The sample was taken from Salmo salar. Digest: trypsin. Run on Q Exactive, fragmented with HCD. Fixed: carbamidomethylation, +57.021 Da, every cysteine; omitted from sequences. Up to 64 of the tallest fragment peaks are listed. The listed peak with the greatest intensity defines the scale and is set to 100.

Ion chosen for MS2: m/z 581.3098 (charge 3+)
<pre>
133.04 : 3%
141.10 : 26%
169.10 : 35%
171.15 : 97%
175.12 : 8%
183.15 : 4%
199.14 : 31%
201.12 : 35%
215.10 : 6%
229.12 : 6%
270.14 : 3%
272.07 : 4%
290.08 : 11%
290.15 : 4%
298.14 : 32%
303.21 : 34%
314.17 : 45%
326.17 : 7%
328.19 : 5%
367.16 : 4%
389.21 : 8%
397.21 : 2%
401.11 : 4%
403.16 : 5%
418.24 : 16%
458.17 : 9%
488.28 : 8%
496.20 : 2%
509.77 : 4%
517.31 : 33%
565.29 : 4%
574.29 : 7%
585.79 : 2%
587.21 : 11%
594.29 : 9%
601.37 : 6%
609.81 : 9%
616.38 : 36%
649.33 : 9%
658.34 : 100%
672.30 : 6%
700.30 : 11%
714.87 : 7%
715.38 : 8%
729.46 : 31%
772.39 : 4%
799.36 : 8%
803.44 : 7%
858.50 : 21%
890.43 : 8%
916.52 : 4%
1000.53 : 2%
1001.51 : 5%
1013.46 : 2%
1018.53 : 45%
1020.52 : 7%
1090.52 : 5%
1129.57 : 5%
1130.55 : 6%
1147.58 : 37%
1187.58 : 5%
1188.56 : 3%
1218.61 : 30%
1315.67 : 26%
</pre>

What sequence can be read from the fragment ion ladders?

The precursor ion at m/z 581.3098 carries charge 3+, so its neutral mass is 1740.908 Da.

y ions in order from the C-terminus, measured from water plus a proton (19.018):
y2 303.21: +284.19 = a gap, perhaps K + R
y3 418.24: +115.03 = D
y4 517.31: +99.07 = V
y5 616.38: +99.07 = V
y6 729.46: +113.08 = L/I
y7 858.50: +129.04 = E
y8 1018.53: +160.03 = C(+57.02)
y9 1147.58: +129.05 = E
y10 1218.61: +71.03 = A
y11 1315.67: +97.06 = P
How far from the last y ion to MH+? 426.24 = a gap, not read here

Beginning at a proton (1.007), read the b ions from the N-terminus:
b2 199.14: +198.13 = perhaps V + V
b3 314.17: +115.03 = D
b? 1013.46: +699.29 = a gap, not read here

From b 314.17, y 1315.67 and the neutral mass: 113.08 = L/I

That gives <198.13>DLPAECELVVD<284.19>; these steps do not settle the rest. L is written for L/I.

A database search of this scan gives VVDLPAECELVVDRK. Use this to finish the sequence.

Gap 198.13 -> VV (198.137)
Gap 284.19 -> RK (284.196)
Calculated mass 1740.908 Da; observed 1740.908 Da.

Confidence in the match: 0.99
Labelled peaks: y2 at 303.21, y3 at 418.24, y4 at 517.31, y5 at 616.38, y6 at 729.46, y7 at 858.50, y8 at 1018.53, y8²⁺ at 509.77, y9 at 1147.58, y9²⁺ at 574.29, y10 at 1218.61, y10²⁺ at 609.81, y11 at 1315.67, y11²⁺ at 658.34, y12²⁺ at 714.87, y13²⁺ at 772.39, b2 at 199.14, b3 at 314.17, b9 at 1013.46, y8-H2O at 1000.53, y8-NH3 at 1001.51, y9-H2O at 1129.57, y9-NH3 at 1130.55, y9-H2O²⁺ at 565.29, y11-H2O²⁺ at 649.33, a2 at 171.15, internal PA-CO at 141.10, internal PA at 169.10, internal DL-CO at 201.12, internal VD at 215.10, internal DL at 229.12, internal EC-H2O at 272.07, internal EC at 290.08, internal PAE at 298.14, internal DLP at 326.17, internal VDL at 328.19, internal DLPA at 397.21, internal CEL at 403.16, internal PAEC at 458.17, internal PAECE at 587.21, internal PAECEL at 700.30, immonium C(cam) at 133.04, y12²⁺+i at 715.38